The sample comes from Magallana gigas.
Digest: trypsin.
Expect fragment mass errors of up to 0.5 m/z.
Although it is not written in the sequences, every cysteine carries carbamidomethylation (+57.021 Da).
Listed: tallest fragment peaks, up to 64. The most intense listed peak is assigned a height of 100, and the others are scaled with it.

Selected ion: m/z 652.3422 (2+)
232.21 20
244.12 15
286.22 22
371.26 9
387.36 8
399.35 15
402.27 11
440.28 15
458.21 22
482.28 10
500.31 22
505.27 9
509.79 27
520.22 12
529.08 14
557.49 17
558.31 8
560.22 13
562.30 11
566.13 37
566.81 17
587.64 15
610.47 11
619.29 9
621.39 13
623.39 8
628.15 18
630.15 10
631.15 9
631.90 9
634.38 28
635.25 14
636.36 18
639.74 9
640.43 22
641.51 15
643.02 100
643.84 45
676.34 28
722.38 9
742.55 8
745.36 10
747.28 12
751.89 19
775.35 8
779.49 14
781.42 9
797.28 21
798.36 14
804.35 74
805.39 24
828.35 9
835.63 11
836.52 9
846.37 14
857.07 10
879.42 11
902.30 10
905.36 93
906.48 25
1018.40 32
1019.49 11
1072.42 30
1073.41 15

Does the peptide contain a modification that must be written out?
No, there is none to report.

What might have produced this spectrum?
TAIITGANCGIGR
Chance of being right: 99%
Runners-up: -

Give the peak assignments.
232.21 = y2, 402.27 = y4, 562.30 = y5, 676.34 = y6, 747.28 = y7, 804.35 = y8, 905.36 = y9, 1018.40 = y10, 509.79 = y10++, 566.13 = y11++, 286.22 = b3, 399.35 = b4, 500.31 = b5, 742.55 = b8, 902.30 = b9, 1072.42 = b11, 482.28 = b5-H2O, 371.26 = a4, 557.49 = b6 or y11-H2O++, 643.02 = precursor-H2O++, 805.39 = y8 isotope, 906.48 = y9 isotope, 1019.49 = y10 isotope, 1073.41 = b11 isotope

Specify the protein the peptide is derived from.
Retinol dehydrogenase 14 (CGI_10005930, K1Q627), residues 28 to 40; it is shared, with other genes numbering 1.

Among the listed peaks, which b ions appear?
b3, b4, b5, b8, b9 and b11.

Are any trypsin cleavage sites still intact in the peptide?
Zero missed sites.